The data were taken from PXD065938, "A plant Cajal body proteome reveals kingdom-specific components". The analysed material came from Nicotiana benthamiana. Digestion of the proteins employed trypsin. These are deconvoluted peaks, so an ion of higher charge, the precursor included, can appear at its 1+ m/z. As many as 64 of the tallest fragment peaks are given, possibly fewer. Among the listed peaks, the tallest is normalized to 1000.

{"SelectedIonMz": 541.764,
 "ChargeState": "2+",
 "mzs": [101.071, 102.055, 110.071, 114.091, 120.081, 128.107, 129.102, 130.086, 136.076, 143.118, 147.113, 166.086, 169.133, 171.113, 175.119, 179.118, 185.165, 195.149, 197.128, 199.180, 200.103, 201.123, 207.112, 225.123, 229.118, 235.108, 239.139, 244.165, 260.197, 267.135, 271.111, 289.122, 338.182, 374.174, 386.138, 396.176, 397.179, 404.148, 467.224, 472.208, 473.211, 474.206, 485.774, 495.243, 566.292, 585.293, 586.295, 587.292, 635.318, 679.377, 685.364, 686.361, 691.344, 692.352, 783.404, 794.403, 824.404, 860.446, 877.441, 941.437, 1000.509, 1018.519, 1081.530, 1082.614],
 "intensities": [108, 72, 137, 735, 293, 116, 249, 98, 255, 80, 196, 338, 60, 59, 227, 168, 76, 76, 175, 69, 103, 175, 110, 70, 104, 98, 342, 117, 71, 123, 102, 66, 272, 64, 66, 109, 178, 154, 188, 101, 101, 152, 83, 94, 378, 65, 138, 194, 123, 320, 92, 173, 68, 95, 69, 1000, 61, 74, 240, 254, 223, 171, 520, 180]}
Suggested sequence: (+42.01)-VM(+15.99)DLVEYR - fairly confident
Modified residues: acetylation on the N-terminus and oxidation on M2 | Calculated mass: 1081.5114 Da | Explained intensity: 40% | Backbone bonds with an ion: 7 of 7 | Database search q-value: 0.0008 | Observed mass: 1081.513 Da | Order taken from the database: none
Peak identities:
  102.055 imm E
  114.091 a1
  136.076 imm Y
  175.119 y1
  225.123 b2-CH4SO
  271.111 b2-H2O
  289.122 b2
  338.182 y2
  386.138 b3-H2O
  404.148 b3
  467.224 y3
  566.292 y4
  679.377 y5
  794.403 y6
  877.441 y7-CH4SO
  941.437 y7